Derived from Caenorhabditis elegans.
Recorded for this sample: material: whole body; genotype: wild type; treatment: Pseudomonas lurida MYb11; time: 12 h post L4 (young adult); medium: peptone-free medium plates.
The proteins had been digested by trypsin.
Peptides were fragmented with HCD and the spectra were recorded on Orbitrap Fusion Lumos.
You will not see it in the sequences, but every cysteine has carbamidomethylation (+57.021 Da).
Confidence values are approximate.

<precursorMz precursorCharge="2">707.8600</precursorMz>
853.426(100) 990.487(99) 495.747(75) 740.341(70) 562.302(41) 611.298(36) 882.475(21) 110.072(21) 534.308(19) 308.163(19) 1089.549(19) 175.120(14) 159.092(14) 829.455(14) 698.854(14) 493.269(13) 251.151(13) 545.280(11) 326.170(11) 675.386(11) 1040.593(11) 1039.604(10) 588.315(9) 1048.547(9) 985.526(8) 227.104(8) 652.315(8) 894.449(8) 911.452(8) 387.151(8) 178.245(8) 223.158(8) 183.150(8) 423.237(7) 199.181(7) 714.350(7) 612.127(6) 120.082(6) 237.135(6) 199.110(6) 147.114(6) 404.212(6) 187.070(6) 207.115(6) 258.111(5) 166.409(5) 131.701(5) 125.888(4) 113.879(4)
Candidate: (pyro)-QTIVHLESYWR, 99%
Mods: cyclisation to pyroglutamate on the N-terminus
Formula: C66H95N17O18
Calculated mass: 1413.7041 Da
Precursor mass error: +1.0 ppm
Share of listed intensity explained: 72%
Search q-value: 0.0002
Organism: Caenorhabditis elegans
Precursor neutral mass: 1413.705 Da
Order taken from the database: Q1-I3, S8-W10
Assignments: 110.072 immonium H, 159.092 immonium W, 175.120 y1, 223.158 internal-HL-CO, 237.135 internal-VH, 251.151 internal-HL, 308.163 b3-H2O, 326.170 b3, 495.747 y7++, 534.308 a5, 545.280 y8++, 562.302 b5, 611.298 y4, 675.386 b6, 698.854 prec-H2O++, 740.341 y5, 853.426 y6, 990.487 y7, 1089.549 y8